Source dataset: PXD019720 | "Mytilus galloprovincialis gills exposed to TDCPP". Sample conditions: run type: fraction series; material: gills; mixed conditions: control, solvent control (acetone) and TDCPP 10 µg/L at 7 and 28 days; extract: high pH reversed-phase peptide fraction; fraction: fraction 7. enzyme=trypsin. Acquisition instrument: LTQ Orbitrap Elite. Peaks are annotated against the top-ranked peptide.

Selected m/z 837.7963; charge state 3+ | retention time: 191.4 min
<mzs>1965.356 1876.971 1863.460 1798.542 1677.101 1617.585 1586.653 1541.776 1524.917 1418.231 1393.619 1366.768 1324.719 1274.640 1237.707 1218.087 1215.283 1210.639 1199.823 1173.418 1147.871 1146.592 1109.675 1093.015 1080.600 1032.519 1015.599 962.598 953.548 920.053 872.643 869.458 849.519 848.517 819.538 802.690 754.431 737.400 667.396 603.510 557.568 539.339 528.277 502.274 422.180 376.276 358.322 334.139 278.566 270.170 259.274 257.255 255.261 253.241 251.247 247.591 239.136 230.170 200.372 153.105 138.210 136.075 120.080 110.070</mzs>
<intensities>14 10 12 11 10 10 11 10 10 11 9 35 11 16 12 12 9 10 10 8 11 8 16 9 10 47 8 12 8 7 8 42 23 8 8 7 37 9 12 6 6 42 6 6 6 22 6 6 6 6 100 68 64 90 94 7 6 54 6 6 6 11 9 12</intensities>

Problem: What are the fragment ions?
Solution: tag ion 230.170, y6 1032.519, y5 869.458, y2 539.339, y4 754.431, b7 1366.768, b3 849.519, y1 376.276, b5 1109.675, y8 1274.640, y3 667.396, b4 962.598, Y immonium 136.075, y4-NH3 737.400, F immonium 120.080, y2 2+ 270.170

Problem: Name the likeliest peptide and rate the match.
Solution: [TMT6plex]-FK[TMT6plex]DIFQEIYDSQYK[TMT6plex]
Certainty: high, 99%